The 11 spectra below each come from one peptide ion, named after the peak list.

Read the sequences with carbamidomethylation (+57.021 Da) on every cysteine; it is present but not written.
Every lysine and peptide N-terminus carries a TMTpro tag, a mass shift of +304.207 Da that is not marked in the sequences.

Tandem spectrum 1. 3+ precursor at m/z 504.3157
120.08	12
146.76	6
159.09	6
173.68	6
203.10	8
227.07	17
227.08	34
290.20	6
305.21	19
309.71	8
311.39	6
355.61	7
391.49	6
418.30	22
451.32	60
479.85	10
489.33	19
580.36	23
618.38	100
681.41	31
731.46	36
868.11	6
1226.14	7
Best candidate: IAELVTEK
Probability correct: 0.99
Also possible: -
Ions assigned: b3 = 618.38, y1 = 451.32, b4 = 731.46, y3 = 681.41, y2 = 580.36, b1 = 418.30, whole tag = 305.21, b2 = 489.33

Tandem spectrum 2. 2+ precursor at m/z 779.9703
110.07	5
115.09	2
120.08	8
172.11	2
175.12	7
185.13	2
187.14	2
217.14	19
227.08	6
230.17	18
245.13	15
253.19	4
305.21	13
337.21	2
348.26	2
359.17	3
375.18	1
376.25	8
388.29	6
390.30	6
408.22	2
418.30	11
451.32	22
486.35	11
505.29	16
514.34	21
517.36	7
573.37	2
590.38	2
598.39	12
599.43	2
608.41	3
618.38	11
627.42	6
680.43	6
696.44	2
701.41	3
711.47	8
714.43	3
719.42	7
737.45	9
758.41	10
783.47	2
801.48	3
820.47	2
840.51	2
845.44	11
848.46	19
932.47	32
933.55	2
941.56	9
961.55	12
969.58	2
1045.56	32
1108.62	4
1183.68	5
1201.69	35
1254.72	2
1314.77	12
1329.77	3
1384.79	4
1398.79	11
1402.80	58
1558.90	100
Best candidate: AEITELFK
Probability correct: 0.99
Also possible: -
Ions assigned: y1 = 451.32, b5 = 848.46, b2 = 505.29, whole tag = 305.21, b6 = 961.55, y2 = 598.39, b3 = 618.38, y5 = 941.56, imm. F = 120.08, b1 = 376.25, y3 = 711.47, b4 = 719.42, y7 = 1183.68, b7 = 1108.62, b4-H2O = 701.41, a6 = 933.55, y4 = 840.51, a1 = 348.26, a3 = 590.38, a5 = 820.47

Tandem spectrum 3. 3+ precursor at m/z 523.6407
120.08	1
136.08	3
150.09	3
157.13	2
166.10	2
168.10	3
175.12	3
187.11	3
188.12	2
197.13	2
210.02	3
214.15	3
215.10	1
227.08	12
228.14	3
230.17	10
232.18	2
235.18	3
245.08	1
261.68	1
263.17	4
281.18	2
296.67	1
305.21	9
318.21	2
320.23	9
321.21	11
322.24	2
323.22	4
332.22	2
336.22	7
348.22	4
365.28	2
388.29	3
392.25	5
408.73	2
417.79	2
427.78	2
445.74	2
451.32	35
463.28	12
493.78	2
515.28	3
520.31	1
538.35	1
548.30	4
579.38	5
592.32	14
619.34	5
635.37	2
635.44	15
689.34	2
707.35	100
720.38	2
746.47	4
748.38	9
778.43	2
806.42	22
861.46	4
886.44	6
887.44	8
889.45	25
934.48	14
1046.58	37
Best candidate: SAEDVQIAK
Probability correct: 0.99
Also possible: -
Ions assigned: b4 = 707.35, y1 = 451.32, b5 = 806.42, y3 = 635.44, b6 = 934.48, b3 = 592.32, b2 = 463.28, whole tag = 305.21, b1 = 392.25, y4-NH3 = 746.47, int DV-CO = 187.11, int VQ = 228.14, a5 = 778.43, b4-H2O = 689.34, y2 2+ = 261.68, int DV = 215.10, int ED = 245.08

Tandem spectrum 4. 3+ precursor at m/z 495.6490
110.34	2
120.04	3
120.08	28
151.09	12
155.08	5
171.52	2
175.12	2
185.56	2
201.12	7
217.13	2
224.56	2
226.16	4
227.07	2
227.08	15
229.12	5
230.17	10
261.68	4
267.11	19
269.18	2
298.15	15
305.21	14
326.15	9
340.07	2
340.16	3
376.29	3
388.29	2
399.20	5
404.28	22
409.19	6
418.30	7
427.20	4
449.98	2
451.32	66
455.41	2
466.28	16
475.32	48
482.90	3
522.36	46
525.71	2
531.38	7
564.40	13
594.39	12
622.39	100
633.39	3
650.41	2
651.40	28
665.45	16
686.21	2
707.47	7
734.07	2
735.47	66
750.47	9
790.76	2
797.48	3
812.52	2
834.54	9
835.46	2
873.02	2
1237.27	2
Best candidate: VAFLVEAK
Probability correct: 0.99
Also possible: -
Ions assigned: b3 = 622.39, b4 = 735.47, y1 = 451.32, b2 = 475.32, y2 = 522.36, y3 = 651.40, imm. F = 120.08, b1 = 404.28, whole tag = 305.21, a3 = 594.39, b5 = 834.54, y4 = 750.47, int VE-CO = 201.12, a4 = 707.47, int VE = 229.12, y2 2+ = 261.68, y1 2+ = 226.16, a1 = 376.29, y3-H2O = 633.39

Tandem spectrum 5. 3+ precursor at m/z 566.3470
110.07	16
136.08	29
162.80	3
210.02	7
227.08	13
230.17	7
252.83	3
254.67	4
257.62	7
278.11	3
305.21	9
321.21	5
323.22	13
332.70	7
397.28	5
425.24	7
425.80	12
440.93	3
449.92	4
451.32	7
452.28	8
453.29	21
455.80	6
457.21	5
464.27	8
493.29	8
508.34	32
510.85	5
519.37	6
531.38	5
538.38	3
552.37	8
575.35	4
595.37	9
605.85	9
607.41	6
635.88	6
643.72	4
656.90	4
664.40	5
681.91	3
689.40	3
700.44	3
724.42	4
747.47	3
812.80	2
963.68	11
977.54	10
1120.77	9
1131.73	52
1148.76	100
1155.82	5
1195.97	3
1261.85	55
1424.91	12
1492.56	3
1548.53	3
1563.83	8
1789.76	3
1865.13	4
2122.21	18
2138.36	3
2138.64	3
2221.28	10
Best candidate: VLM(+15.99)ANQLVGK
Probability correct: 0.90
Also possible: -
Ions assigned: y2 = 508.34, b6 = 977.54, whole tag = 305.21, y1 = 451.32, y3 = 607.41, b3 = 664.40, y2 2+ = 254.67

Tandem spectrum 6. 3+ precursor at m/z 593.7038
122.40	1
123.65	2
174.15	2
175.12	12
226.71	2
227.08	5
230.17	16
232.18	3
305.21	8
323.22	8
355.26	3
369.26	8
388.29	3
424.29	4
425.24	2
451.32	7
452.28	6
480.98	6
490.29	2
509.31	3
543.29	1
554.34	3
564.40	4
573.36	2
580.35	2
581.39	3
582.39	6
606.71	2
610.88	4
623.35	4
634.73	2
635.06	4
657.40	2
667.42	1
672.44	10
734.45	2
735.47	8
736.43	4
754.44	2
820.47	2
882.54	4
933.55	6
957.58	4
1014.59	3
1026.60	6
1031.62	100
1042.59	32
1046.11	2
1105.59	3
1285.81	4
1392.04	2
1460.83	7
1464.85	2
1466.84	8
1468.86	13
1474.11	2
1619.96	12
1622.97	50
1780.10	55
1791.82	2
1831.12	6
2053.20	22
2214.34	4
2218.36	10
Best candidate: KPTGDILAISR
Probability correct: 0.90
Also possible: -
Ions assigned: y10 = 1042.59, y1 = 175.12, y6 = 672.44, b1 2+ = 369.26, whole tag = 305.21, b6 2+ = 610.88, b5 2+ = 554.34, b7 2+ = 667.42

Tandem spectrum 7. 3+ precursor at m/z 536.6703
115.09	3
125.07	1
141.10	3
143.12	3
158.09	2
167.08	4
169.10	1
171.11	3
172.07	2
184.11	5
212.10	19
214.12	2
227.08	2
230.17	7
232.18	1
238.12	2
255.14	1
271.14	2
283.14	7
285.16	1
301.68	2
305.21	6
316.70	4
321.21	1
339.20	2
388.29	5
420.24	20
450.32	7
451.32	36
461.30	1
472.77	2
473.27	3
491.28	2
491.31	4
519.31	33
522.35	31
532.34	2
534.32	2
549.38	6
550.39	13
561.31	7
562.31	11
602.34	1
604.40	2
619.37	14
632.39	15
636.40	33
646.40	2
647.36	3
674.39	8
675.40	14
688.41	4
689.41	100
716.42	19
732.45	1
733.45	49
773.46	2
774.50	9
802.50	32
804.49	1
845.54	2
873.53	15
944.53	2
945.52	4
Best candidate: EGAIVNGIVK
Probability correct: 0.90
Also possible: -
Ions assigned: y1 = 451.32, b4 = 675.40, y2 = 550.39, b3 = 562.31, whole tag = 305.21, b7 = 945.52, b2-H2O = 473.27, b2 = 491.28, a3 = 534.32

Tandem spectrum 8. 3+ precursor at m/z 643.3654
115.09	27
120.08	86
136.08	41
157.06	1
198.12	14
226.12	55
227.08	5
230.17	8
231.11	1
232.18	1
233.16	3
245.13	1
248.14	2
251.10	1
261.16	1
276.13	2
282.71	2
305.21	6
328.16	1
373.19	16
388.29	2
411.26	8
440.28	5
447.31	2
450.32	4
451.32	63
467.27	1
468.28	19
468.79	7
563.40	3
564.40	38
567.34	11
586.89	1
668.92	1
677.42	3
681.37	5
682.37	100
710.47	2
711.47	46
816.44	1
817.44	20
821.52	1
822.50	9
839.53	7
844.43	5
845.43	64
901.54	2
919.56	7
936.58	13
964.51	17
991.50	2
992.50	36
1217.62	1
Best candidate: YVDYFPQFIK
Probability correct: 0.99
Also possible: -
Ions assigned: b3 = 682.37, imm. F = 120.08, b4 = 845.43, y1 = 451.32, int PQ = 226.12, y3 = 711.47, imm. Y = 136.08, y2 = 564.40, b5 = 992.50, a4 = 817.44, b1 = 468.28, a5 = 964.51, int FPQ = 373.19, int PQ-CO = 198.12, y5 = 936.58, b2 = 567.34, y4-NH3 = 822.50, y5-NH3 = 919.56, y5 2+ = 468.79, y4 = 839.53, whole tag = 305.21, a1 = 440.28, y8 2+ = 681.37, int QF-CO = 248.14, y2 2+ = 282.71, int QF = 276.13, y4-H2O = 821.52, b7 = 1217.62, int FP = 245.13

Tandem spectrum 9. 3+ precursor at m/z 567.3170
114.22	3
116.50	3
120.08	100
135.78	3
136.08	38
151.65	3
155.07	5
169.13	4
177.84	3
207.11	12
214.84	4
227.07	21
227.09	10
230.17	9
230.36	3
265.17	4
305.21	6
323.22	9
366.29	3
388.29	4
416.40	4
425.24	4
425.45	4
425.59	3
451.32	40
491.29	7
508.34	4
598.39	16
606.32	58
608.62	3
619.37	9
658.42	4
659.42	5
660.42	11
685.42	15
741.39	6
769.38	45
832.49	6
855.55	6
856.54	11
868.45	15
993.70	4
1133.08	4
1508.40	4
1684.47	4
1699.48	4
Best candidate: WDYVFSFK
Probability correct: 0.99
Also possible: -
Ions assigned: imm. F = 120.08, b2 = 606.32, b3 = 769.38, y1 = 451.32, imm. Y = 136.08, y2 = 598.39, b4 = 868.45, y3 = 685.42, b1 = 491.29, y4 = 832.49, whole tag = 305.21, a3 = 741.39

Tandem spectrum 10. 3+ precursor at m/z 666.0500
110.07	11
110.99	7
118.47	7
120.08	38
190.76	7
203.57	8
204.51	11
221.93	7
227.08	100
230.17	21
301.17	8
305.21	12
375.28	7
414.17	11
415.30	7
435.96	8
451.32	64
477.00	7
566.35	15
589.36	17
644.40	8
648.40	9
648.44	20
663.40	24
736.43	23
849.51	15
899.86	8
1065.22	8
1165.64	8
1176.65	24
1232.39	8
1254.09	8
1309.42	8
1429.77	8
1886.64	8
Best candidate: GLNFLLNEQPDK
Probability correct: 0.99
Also possible: -
Ions assigned: y1 = 451.32, imm. F = 120.08, y3 = 663.40, b4 = 736.43, b3 = 589.36, y2 = 566.35, b5 = 849.51, whole tag = 305.21

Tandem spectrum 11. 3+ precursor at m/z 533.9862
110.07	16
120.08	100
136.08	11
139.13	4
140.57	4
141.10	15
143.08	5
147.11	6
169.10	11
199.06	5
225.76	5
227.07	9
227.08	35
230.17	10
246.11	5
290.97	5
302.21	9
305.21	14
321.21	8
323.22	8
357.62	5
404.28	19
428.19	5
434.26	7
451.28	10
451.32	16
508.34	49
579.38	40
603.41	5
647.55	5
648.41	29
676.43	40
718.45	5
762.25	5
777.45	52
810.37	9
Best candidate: VMIEFPAGK
Probability correct: 0.99
Also possible: -
Ions assigned: imm. F = 120.08, b4 = 777.45, y2 = 508.34, y4 = 676.43, y3 = 579.38, b3 = 648.41, b1 = 404.28, y1 = 451.32, int PA-CO = 141.10, whole tag = 305.21, int PA = 169.10

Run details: Peptides were produced with trypsin as the protease. The instrument used was Orbitrap Exploris 480. Fragments with a clear isotope pattern were recalculated as singly charged ions.